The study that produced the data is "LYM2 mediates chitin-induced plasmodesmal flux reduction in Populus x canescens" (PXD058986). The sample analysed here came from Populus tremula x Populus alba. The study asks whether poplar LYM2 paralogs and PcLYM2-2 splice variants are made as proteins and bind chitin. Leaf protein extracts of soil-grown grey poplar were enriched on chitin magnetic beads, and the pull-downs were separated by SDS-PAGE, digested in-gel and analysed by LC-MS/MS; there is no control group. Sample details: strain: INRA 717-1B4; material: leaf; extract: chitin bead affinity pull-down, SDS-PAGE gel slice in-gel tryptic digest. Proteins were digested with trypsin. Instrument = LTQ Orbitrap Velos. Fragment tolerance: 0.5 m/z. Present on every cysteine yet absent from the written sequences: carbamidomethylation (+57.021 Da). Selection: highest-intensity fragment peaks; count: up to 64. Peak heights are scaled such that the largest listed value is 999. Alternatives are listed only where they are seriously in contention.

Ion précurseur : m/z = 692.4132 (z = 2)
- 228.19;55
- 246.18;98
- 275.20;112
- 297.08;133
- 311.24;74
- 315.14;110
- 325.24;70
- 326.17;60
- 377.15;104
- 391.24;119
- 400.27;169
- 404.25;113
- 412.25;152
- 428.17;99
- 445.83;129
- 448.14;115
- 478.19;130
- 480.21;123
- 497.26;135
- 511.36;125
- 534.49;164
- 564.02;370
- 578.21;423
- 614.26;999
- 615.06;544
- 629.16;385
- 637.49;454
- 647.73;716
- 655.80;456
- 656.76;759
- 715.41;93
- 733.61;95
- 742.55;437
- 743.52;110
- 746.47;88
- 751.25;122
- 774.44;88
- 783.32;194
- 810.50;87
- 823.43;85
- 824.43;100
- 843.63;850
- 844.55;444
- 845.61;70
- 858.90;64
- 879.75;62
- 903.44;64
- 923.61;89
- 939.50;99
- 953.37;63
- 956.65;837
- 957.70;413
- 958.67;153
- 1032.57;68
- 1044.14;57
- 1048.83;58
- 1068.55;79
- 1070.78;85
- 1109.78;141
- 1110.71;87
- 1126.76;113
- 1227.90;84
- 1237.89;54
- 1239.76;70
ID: GVTGILTKPLEGAK (prob. 0.99)
Modified residues: none; Chemical formula: C62H110N16O19; Calculated monoisotopic mass: 1382.8133 Da; Mass error: -1.1 ppm; Matched intensity: 42%; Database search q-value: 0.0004; Order taken from the database: G1-V2, K8-L10, G12-A13
Fragment ions:
275.20  y3
315.14  b4
400.27  a5
404.25  y4
564.02  y11^2
614.26  y6 or y12^2
742.55  y7
743.52  y7 M+1
843.63  y8
844.55  y8 M+1
956.65  y9
957.70  y9 M+1
1109.78  b11
1110.71  b11 M+1
1126.76  y11
1227.90  y12
1237.89  b13